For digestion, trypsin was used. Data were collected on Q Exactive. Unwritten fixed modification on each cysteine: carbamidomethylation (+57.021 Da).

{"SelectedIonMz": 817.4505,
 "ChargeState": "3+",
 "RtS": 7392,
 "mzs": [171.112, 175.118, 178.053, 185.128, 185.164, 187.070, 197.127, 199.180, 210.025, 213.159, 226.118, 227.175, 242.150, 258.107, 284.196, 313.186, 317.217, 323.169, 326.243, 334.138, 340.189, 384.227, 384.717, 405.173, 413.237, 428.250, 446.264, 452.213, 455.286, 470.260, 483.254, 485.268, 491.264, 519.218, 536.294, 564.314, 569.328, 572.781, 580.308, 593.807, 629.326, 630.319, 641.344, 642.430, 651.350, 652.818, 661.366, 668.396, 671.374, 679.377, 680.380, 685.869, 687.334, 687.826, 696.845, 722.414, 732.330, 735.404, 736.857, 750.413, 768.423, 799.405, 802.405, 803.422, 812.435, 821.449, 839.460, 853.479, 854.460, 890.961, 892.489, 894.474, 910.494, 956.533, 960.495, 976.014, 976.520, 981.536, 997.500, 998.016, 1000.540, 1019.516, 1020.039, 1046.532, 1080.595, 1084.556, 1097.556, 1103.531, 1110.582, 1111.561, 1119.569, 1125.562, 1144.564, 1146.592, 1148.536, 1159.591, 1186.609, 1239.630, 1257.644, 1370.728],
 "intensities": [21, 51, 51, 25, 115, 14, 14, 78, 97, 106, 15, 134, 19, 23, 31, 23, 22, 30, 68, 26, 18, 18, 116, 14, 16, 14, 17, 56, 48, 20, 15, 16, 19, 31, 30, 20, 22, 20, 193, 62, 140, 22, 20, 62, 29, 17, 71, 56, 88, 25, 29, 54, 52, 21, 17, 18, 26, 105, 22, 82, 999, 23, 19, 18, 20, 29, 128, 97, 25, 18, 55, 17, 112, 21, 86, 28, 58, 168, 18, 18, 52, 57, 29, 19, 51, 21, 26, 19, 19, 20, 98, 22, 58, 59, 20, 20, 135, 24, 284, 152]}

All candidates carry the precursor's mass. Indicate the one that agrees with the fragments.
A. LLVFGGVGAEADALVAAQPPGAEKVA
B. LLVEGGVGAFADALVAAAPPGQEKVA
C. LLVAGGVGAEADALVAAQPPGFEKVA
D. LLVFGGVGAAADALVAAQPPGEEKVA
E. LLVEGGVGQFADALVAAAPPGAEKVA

E = LLVEGGVGQFADALVAAAPPGAEKVA.

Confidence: 99%
Explained peaks: 171.112 y2-H2O; 185.128 int(AL); 185.164 int(LV-CO); 187.070 int(EG); 199.180 a2; 213.159 int(LV); 226.118 int(PGA); 227.175 b2; 242.150 int(VAA); 258.107 int(ADA); 284.196 int(ALV); 313.186 int(VAAA); 317.217 y3; 323.169 int(APPG); 326.243 b3; 334.138 int(FAD); 384.717 y8++; 405.173 int(FADA); 428.250 y4-H2O; 446.264 y4; 452.213 int(PPGAE); 455.286 b4; 483.254 int(PGAEK); 491.264 y11++; 569.328 b6; 580.308 int(PPGAEK); 668.396 b7; 671.374 y7; 750.413 y8-H2O; 768.423 y8; 821.449 y9-H2O; 839.460 y9; 853.479 b9; 854.460 y18-H2O++; 892.489 y10-H2O; 910.494 y10; 981.536 y11; 1000.540 b10; 1080.595 y12; 1186.609 b12; 1239.630 b13-H2O; 1257.644 b13; 1370.728 b14